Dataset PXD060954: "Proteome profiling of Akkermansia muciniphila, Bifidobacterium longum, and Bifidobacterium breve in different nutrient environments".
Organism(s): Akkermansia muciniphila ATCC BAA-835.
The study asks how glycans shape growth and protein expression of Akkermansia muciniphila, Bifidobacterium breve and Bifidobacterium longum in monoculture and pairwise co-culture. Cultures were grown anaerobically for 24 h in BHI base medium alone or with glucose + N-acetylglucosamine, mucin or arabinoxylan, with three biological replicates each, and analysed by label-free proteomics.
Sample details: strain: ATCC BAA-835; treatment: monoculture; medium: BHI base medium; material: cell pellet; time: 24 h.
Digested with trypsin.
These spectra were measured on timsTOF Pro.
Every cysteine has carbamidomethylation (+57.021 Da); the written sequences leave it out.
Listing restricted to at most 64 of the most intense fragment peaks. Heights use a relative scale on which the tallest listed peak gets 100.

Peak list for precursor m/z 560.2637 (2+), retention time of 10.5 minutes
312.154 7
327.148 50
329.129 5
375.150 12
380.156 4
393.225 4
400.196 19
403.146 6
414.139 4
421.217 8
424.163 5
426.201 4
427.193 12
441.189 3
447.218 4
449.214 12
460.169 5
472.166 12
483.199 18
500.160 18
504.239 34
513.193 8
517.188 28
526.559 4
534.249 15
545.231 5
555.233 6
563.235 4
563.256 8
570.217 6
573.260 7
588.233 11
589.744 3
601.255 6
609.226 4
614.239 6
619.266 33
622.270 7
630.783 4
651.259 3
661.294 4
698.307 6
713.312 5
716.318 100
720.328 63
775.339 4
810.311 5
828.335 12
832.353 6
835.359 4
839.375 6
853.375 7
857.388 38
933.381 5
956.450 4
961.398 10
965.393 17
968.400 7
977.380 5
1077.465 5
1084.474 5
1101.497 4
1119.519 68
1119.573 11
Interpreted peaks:
* 393.225 = y3 +FAR
* 720.328 = y6 +PDD
* 857.388 = y7 +H
* 956.450 = y8 +V
* 400.196 = b3 +YVH
* 839.375 = y7-H2O
* 1119.519 = prec
Candidates:
- YVHPDDFAR (98%)
Molecular formula: C51H70N14O15
Calculated mass: 1118.5145 Da
Bonds covered: 4 of 8
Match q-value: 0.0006
Source protein: Lipoyl synthase (lipA, B2UR33)
Location: 256-264
Protein's organism: Akkermansia muciniphila